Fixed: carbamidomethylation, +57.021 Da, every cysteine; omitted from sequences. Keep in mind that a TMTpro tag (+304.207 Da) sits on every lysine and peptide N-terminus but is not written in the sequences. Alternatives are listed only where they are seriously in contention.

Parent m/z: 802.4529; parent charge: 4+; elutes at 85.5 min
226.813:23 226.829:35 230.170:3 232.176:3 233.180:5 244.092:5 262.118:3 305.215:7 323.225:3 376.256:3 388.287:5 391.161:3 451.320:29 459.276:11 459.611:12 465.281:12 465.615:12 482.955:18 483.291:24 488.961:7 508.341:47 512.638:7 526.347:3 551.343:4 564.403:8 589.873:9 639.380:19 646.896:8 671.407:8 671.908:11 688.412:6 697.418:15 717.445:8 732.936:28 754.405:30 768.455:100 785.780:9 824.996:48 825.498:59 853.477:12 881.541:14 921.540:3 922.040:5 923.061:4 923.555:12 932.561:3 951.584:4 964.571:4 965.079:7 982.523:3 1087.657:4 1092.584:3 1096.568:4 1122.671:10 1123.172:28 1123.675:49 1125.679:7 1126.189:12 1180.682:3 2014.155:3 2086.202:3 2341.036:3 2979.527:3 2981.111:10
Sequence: LKEAQNTAALLTTFNEVDMGK, 99%
Mods: only the fixed ones | Molecular formula: C123[13C]21H239N29[15N]6O43S | Theoretical neutral mass: 3205.7838 Da | Mass error: -0.4 ppm | Share of listed intensity explained: 54% | Bonds covered: 14 of 20 | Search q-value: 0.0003 | Protein match: Dihydrolipoyllysine-residue succinyltransferase component of 2-oxoglutarate dehydrogenase complex (sucB, Q6MJP1) | Location: 206-226 | Organism: Bdellovibrio bacteriovorus | Residues whose order the peaks leave open: L1-Q5, T12-F14
Labelled peaks:
451.320: y1+
508.341: y2+
639.380: y3+
754.405: y4+
853.477: y5+
982.523: y6+
1096.568: y7+
589.873: b5++
646.896: b6++
697.418: b7++
732.936: b8++
768.455: b9++
824.996: b10++
881.541: b11++
688.412: b7-H2O++
923.061: b12-H2O++
923.555: b12-NH3++
244.092: internal NE
262.118: internal FN
391.161: internal FNE
305.215: intact tag
825.498: b10++ isotope

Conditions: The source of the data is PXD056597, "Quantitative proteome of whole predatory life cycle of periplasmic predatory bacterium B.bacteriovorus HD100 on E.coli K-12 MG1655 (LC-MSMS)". The sample was obtained from Bdellovibrio bacteriovorus HD100. Conditions of this sample: strain: HD100 and K-12 MG1655; material: cell pellet; genotype: wild type; medium: Ca/HEPES buffer. Digested with trypsin. Note that the instrument was Orbitrap Fusion Lumos.